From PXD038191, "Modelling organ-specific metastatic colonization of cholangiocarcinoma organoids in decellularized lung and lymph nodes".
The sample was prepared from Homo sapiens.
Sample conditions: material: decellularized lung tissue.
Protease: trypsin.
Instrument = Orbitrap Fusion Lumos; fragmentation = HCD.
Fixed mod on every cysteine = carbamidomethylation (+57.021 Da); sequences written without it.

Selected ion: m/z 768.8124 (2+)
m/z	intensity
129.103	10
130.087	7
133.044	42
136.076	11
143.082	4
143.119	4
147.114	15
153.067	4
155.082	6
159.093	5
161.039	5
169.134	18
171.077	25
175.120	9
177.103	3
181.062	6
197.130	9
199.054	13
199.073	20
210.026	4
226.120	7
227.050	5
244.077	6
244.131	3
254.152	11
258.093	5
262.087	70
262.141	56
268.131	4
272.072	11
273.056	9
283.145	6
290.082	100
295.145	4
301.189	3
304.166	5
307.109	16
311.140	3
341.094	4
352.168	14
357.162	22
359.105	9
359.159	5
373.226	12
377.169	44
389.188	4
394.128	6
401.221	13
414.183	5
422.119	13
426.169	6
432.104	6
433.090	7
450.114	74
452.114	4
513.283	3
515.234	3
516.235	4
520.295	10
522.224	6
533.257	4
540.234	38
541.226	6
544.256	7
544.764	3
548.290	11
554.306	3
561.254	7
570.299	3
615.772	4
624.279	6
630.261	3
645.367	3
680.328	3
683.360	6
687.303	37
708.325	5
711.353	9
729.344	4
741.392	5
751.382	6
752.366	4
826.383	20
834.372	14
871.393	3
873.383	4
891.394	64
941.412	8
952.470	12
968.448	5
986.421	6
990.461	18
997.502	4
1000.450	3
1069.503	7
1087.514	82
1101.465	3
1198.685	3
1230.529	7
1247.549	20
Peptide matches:
  CECPVGFFYN[Deamidated]DK | 99%
Elemental formula: C68H93N15O22S2
Calculated monoisotopic mass: 1535.6061 Da
Precursor error: +2.7 ppm
Precursor neutral mass: 1535.610 Da
Residues whose order the peaks leave open: C1-E2
Annotated peaks:
mz,ion
129.10,y1-H2O
130.09,y1-NH3
133.04,a1
136.08,imm(Y)
147.11,y1
169.13,PV-CO internal
197.13,PV internal
244.13,y2-H2O
254.15,PVG internal
258.09,CP internal
262.09,a2
262.14,y2
272.07,b2-H2O
283.15,FY-CO internal
290.08,b2
295.15,FF internal
304.17,VGF internal
311.14,FY internal
352.17,GFF internal
357.16,CPV internal
359.16,y3-H2O
377.17,y3
394.13,YN[Deamidated]D internal
401.22,PVGF internal
414.18,CPVG internal
422.12,a3
426.17,FYN[Deamidated] internal
432.10,b3-H2O
450.11,b3
515.23,GFFY internal
522.22,y4-H2O
540.23,y4
544.26,y9 2+
548.29,PVGFF internal
624.28,y10 2+
687.30,y5
711.35,PVGFFY internal
834.37,y6
873.38,y7-H2O
891.39,y7
990.46,y8
1069.50,y9-H2O
1087.51,y9
1230.53,y10-NH3
1247.55,y10